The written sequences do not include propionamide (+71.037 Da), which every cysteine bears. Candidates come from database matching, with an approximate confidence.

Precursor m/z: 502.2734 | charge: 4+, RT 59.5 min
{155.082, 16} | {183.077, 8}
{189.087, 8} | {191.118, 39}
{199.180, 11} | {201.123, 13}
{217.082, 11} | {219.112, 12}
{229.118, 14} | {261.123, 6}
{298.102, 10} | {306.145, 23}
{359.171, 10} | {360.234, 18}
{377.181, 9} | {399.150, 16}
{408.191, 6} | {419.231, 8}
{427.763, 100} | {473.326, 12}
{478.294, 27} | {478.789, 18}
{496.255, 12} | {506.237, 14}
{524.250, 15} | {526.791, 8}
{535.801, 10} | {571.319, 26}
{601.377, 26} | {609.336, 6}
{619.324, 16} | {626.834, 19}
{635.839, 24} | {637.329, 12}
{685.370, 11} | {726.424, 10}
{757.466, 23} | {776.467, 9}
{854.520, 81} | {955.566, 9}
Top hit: AFTGFIVEADTPGVQIGRK, 99%
Modified residues: none; Chemical formula: C91H144N24O27; Monoisotopic mass: 2005.0633 Da; Explained intensity: 82%; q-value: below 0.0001; Organism: Bos taurus; Neutral mass: 2005.064 Da; Order not fixed by the main ion series: A1-F2, T3-G4, G13-V14, Q15-I16, G17-K19
Peak assignments: int. PG at 155.082; int. DT-CO at 189.087; a2 at 191.118; int. VE-CO at 201.123; int. DT at 217.082; b2 at 219.112; int. VE at 229.118; int. FTG at 306.145; b4-H2O at 359.171; y3 at 360.234; b4 at 377.181; int. TGFI at 419.231; y8++ at 427.763; a5 at 496.255; b5-H2O at 506.237; b5 at 524.250; y10-H2O++ at 526.791; y10++ at 535.801; y11++ at 571.319; y5 at 601.377; a6 at 609.336; b6-H2O at 619.324; y12-H2O++ at 626.834; y12++ at 635.839; b6 at 637.329; y13++ at 685.370; y7 at 757.466; y8 at 854.520; y9 at 955.566

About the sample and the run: The sample is from Bos taurus. The sample: strain: German Holstein; material: kidney cortex and medulla; medium: total mixed ration, 15% crude protein. Digestion was done with trypsin. The instrument used was Q Exactive HF.